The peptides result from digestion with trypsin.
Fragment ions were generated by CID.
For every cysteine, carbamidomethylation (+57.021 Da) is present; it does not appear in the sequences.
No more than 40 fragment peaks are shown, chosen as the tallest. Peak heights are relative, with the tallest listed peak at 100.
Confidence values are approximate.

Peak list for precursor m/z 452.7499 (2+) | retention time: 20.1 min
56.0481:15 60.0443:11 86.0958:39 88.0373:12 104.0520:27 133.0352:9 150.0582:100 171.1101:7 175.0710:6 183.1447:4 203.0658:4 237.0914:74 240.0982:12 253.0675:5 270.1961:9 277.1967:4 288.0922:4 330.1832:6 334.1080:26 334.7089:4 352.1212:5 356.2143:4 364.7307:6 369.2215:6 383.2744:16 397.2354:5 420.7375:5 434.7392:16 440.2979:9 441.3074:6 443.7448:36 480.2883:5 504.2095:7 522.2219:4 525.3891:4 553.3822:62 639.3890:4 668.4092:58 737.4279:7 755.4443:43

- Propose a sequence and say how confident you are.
  RILGIDSM (99%)

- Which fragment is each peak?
  150.0582 → y1
237.0914 → y2
553.3822 → b5
668.4092 → b6
755.4443 → b7
86.0958 → imm(L/I)
443.7448 → precursor-H2O 2+
104.0520 → imm(M)
334.1080 → y3-H2O
383.2744 → b3
60.0443 → imm(S)
270.1961 → b2
440.2979 → b4
737.4279 → b7-H2O
504.2095 → y5-H2O
175.0710 → int(DS-CO)
369.2215 → b7-H2O 2+
352.1212 → y3
525.3891 → a5
277.1967 → b5 2+
334.7089 → b6 2+
522.2219 → y5
203.0658 → int(DS)

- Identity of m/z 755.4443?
  m/z 755.4443 is identified as b7, representing the first 7 residues (RILGIDS), charge 1+.

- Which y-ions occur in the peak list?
  y1, y2, y3 and y5.

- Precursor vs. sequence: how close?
  The mass error is +0.5 ppm, as the calculated m/z is 452.7497.